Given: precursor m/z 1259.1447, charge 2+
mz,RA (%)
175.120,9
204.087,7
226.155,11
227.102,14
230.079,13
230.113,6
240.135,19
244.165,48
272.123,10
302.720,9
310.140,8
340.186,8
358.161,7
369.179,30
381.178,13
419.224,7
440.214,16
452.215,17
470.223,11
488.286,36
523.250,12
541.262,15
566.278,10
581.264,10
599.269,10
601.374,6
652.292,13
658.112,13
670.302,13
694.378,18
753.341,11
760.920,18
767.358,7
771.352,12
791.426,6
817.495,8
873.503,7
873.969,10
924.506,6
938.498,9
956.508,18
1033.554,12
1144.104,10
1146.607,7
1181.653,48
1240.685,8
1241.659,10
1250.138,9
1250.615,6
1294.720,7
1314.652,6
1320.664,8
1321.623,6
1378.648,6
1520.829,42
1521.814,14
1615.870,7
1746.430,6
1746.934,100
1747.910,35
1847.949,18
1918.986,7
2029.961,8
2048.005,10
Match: ETPAAEATPEPEIPKPEEIPFPK (confidence 0.99)
Elemental formula: C115H177N25O38
Matched intensity: 74%
Taxon: Caenorhabditis elegans
Precursor neutral mass: 2516.275 Da
Stretches of unproven order: E1-T2, P3-A5, P9-E10, P11-E12, P14-K15, P16-E18, P20-F21, P22-K23
Identified fragments: y15 1746.934, y10 1181.653, y2 244.165, y13 1520.829, y4 488.286, internal PAAE 369.179, internal PAA 240.135, y13²⁺ 760.920, internal PKPEEI 694.378, y8 956.508, y16 1847.949, b5-H2O 452.215, internal PAAEA 440.214, internal PAAEAT 541.262, internal PE 227.102, b7-H2O 652.292, b7 670.302, b4-H2O 381.178, b8 771.352, b8-H2O 753.341, b5 470.223, y2-H2O 226.155, b6-H2O 581.264, b6 599.269, internal AAE 272.123, y21²⁺ 1144.104, internal PEPEI 566.278, y15²⁺ 873.969, y8-H2O 938.498, parent-H2O²⁺ 1250.138, b19 2029.961, internal PEI 340.186, b3-H2O 310.140, y17 1918.986, y11 1294.720, y16²⁺ 924.506, y5 601.374, parent-NH3²⁺ 1250.615

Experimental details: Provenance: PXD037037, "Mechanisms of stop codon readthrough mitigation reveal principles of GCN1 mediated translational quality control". Species listed for the study: Caenorhabditis elegans and Homo sapiens. Proteolysis was carried out with trypsin. Recorded with HCD fragmentation (instrument: Q Exactive HF).